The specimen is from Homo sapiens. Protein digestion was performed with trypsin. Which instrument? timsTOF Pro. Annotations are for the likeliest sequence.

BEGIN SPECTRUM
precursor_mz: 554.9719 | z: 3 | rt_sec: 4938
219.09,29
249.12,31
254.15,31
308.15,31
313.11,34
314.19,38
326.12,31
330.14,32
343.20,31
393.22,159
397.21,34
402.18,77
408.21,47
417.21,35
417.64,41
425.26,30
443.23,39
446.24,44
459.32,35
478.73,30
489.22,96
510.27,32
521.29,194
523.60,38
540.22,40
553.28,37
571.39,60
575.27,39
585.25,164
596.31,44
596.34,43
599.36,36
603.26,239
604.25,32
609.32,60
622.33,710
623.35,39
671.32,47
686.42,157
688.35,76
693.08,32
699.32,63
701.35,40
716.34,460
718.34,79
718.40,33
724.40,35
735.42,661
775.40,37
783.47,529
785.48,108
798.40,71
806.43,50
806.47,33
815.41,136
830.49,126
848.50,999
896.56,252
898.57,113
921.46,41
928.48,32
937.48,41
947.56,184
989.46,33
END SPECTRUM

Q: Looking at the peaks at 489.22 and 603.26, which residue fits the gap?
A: Here the gap is 114.04, a match for asparagine (N) with its residue mass of 114.04.

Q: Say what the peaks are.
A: 393.22 (y_3), 521.29 (y_4), 622.33 (y_5), 735.42 (y_6), 848.50 (y_7), 947.56 (y_8), 402.18 (b_3), 489.22 (b_4), 603.26 (b_5), 716.34 (b_6), 815.41 (b_7), 928.48 (b_8), 718.40 (y_6-NH3), 830.49 (y_7-H2O), 585.25 (b_5-H2O), 699.32 (b_6-NH3), 330.14 (int. QSN), 343.20 (int. LTQ), 443.23 (int. QSNI)

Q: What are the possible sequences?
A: C(pam)VQSNIVLLTQAFR
Estimated confidence: high, 99%